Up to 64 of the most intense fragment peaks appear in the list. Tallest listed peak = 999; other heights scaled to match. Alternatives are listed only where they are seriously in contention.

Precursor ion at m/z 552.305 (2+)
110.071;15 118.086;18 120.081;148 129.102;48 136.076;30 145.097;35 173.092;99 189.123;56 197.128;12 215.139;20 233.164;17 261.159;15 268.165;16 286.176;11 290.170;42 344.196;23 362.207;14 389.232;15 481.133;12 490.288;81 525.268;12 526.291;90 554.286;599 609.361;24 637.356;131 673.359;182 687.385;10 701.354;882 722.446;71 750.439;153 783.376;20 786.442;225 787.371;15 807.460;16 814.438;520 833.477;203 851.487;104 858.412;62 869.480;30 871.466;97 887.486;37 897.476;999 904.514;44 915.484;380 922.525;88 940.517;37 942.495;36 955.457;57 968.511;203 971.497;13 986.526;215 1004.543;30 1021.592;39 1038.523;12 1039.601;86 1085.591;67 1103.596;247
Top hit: RM(+15.99)LHFLTAV
Probability correct: 99%
PTMs: oxidation on M2
Monoisotopic mass: 1102.5957 Da
Bond coverage: 6 of 8
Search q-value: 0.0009
From protein: Ataxin-2-like protein (ATXN2L, Q8WWM7)
Precursor neutral mass: 1102.595 Da
Peak labels:
b(7)-H2O	897.48
b(5)	701.35
b(4)	554.29
b(6)	814.44
b(7)	915.48
precursor	1103.60
a(6)	786.44
b(8)	986.53
b(8)-H2O	968.51
a(5)	673.36
b(6)-CH4SO	750.44
imm. F	120.08
b(5)-CH4SO	637.36
b(7)-CH4SO	851.49
internal TA	173.09
a(4)	526.29
b(8)-CH4SO	922.53
b(4)-CH4SO	490.29
y(2)	189.12
y(3)	290.17
a(7)	887.49
internal TA-CO	145.10
y(6)++	344.20
internal LT	215.14
y(1)	118.09
internal FL-CO	233.16
internal LTA-H2O	268.17
imm. H	110.07
a(3)	389.23
internal FL	261.16
internal FLT	362.21
internal LT-H2O	197.13
internal LTA	286.18
y(6)	687.39

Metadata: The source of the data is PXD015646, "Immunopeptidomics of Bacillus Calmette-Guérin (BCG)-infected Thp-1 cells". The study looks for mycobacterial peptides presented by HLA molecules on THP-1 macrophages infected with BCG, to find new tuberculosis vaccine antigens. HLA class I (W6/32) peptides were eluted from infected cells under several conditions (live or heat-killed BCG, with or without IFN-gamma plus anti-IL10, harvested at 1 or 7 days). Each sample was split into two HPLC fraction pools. Sample conditions: organism: Homo sapiens infected with Mycobacterium bovis BCG; strain: THP-1; material: macrophage-like cells (PMA-differentiated); treatment: infection with BCG-GFP; extract: HLA class I-bound peptides (W6/32 immunoprecipitation); fraction: pooled odd HPLC fractions. Keep in mind that nobody digested this sample with a protease before measuring it. Acquired on Orbitrap Fusion Lumos.